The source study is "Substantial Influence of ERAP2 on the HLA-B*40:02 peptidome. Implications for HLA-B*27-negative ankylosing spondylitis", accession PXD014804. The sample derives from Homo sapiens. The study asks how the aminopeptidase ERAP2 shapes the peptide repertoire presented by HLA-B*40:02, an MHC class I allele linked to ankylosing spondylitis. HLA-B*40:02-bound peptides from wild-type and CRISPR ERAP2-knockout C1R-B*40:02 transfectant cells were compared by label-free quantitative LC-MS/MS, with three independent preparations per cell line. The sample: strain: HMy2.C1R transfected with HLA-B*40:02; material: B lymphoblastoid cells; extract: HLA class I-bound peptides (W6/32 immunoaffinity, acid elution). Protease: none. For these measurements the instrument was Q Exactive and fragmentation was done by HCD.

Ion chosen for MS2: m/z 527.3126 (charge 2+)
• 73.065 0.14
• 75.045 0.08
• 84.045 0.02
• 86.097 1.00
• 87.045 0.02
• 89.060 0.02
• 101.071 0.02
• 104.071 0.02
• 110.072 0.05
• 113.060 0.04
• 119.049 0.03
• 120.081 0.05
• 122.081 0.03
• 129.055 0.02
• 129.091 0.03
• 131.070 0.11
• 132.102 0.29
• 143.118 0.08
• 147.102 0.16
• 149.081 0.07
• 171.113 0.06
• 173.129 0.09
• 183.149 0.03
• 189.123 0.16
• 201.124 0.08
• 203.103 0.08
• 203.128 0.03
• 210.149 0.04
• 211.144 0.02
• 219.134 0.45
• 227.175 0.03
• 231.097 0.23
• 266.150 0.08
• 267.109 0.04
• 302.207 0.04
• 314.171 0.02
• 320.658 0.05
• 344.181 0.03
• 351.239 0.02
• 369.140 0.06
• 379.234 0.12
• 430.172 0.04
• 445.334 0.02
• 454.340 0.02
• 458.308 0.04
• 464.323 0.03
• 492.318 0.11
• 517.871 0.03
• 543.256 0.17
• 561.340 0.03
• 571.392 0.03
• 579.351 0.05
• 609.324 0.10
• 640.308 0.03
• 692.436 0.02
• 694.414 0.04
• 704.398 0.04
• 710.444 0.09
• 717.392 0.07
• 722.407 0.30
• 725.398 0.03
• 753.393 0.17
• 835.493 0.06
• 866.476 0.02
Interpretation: TEIPPALISL - secure
PTMs: none; Calculated mass: 1052.6118 Da; Precursor mass error: -1.1 ppm; Share of listed intensity explained: 58%; Bond coverage: 6 of 9; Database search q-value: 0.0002; Protein's organism: Homo sapiens; Order not fixed by the main ion series: T1-E2, P4-A6
Matched peaks:
84.045	E-H2O immonium
86.097	L/I immonium
132.102	y1
183.149	int IP-CO
201.124	y2-H2O
203.103	a2
211.144	int IP
219.134	y2
227.175	int LI
231.097	b2
266.150	int PPA
344.181	b3
379.234	int IPPA
492.318	int PPALI
579.351	int PPALIS
609.324	b6
692.436	y7-H2O
694.414	a7
704.398	b7-H2O
710.444	y7
722.407	b7
835.493	b8